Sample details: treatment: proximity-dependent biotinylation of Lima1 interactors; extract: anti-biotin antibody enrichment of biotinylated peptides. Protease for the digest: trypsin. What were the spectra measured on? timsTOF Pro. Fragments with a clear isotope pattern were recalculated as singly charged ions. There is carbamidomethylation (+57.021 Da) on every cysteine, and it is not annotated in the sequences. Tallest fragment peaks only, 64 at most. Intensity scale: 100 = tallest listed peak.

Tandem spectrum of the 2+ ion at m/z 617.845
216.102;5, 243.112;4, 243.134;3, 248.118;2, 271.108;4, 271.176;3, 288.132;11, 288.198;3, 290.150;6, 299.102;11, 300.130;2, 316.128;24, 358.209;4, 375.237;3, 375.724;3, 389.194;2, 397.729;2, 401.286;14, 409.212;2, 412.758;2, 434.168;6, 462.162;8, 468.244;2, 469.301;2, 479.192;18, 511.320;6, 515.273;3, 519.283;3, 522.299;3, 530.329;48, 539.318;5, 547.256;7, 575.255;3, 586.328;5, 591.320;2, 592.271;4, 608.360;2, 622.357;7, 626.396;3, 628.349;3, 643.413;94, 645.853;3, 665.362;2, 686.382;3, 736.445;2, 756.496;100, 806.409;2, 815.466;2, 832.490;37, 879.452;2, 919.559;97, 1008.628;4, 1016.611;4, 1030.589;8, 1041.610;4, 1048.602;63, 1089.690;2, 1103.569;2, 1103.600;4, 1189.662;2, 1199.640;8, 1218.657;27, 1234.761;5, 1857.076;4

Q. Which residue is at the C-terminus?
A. Arginine, written R.

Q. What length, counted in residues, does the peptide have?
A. 9 residues in total.

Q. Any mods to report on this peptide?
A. Negative.

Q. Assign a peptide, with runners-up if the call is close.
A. WEYLLELLR
Estimated confidence: very high, 99%

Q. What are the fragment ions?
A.
- 243.134: internal-LE
- 271.176: y2-17
- 288.132: a2
- 288.198: y2
- 316.128: b2
- 401.286: y3
- 469.301: internal-LLEL
- 479.192: b3
- 519.283: internal-EYLL
- 530.329: y4
- 592.271: b4
- 643.413: y5
- 756.496: y6
- 919.559: y7
- 1030.589: y8-18
- 1048.602: y8

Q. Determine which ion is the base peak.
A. Ion y6 is the peak at m/z 756.496: the last 6 residues (LLELLR), charge 1+.

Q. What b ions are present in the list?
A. b2, b3 and b4.